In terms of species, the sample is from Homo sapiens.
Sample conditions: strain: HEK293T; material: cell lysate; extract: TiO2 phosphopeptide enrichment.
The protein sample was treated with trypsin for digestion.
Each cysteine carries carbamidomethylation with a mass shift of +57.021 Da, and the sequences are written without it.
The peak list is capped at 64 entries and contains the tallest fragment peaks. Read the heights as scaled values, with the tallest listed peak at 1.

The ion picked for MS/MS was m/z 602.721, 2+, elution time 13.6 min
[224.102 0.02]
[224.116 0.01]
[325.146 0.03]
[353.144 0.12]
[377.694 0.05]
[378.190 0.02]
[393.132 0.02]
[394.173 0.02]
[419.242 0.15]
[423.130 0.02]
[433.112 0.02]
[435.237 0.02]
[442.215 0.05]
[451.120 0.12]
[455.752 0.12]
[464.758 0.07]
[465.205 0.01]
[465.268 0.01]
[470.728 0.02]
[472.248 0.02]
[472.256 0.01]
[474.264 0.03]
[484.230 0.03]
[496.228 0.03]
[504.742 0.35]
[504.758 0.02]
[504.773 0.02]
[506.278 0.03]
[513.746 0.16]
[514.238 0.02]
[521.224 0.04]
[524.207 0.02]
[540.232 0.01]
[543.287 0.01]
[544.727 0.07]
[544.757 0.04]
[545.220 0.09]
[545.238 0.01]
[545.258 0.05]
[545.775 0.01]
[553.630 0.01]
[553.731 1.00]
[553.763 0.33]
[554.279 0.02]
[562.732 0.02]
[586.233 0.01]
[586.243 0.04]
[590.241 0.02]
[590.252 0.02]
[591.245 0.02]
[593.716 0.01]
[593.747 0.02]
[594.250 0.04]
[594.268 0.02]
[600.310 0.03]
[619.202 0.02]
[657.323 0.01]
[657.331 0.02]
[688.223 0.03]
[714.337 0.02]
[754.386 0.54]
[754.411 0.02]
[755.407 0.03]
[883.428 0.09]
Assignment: S[Phospho]RS[Phospho]KS[Phospho]PFR
Estimated confidence: 0.40
Could also be: none close
Measured neutral mass: 1203.427 Da
What each peak is:
b3-H3PO4 393.132
y3 419.242
b4-H3PO4 521.224
p-H3PO4²⁺ 553.731
y4 586.243
p-H2O²⁺ 593.716
b4 619.202
b5-H3PO4 688.223
y5 714.337